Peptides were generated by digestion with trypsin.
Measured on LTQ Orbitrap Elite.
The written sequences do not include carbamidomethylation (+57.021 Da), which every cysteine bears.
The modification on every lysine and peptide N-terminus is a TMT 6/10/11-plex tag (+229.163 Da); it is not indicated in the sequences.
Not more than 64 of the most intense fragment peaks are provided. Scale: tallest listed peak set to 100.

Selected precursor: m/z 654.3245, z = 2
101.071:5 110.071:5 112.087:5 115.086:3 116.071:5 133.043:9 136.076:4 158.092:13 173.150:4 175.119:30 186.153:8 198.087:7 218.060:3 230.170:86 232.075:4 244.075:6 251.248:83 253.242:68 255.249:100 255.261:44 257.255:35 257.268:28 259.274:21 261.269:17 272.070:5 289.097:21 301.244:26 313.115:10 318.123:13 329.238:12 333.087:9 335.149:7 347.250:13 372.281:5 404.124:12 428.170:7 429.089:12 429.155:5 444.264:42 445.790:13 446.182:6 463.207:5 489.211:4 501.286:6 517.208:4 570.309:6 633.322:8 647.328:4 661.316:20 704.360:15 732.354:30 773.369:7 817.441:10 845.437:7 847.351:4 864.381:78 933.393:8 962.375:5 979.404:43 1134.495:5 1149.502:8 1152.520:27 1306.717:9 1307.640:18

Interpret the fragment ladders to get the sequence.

The precursor ion (m/z 654.3245, charge 2+) has a neutral mass of 1306.634 Da.

The y ions, taken from the C-terminus, build up from water plus a proton (19.018):
y1 175.119: +156.101 = R
y2 335.149: +160.030 = C(+57.02)
y3 463.207: +128.058 = Q
y5 647.328: +184.121 = a gap that fits A + L/I (order open)
y7 864.381: +217.053 = a gap that fits C(+57.02) + G (order open)
y8 979.404: +115.023 = tentatively D
From the final y ion to the whole peptide (MH+): 328.24 = V with the terminal +229.16

The b series goes from the N-terminus, and its starting value is a proton (1.007):
b1 329.238: +328.231 = V with the terminal +229.16
b2 444.264: +115.026 = tentatively D
b3 501.286: +57.022 = G
b4 661.316: +160.030 = C(+57.02)
b5 732.354: +71.038 = A
b6 845.437: +113.083 = L/I
Step from the last b ion to MH+ less water: 444.19 = a gap, left open

Combined: V[115.026 Da]GCALQCR. These steps give only the mass of each gap. L = Leu or Ile.

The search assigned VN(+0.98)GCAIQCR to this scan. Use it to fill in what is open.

- N(+0.98): calculated 115.027, observed 115.026
Total: 1306.632 Da calculated, 1306.634 Da from the precursor.

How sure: almost certain, 99%
Fragment matches:
101.07  imm. Q
112.09  imm. R-NH3
133.04  imm. C(cam)
158.09  y1-NH3
175.12  y1
230.17  cleaved tag
289.10  int. GCA
301.24  a1
318.12  y2-NH3
329.24  b1
333.09  int. N(+0.98)GC
335.15  y2
404.12  int. N(+0.98)GCA
444.26  b2
446.18  y3-NH3
463.21  y3
501.29  b3
633.32  a4
647.33  y5
661.32  b4
704.36  a5
732.35  b5
817.44  a6
845.44  b6
847.35  y7-NH3
864.38  y7
962.38  y8-NH3
979.40  y8
1307.64  precursor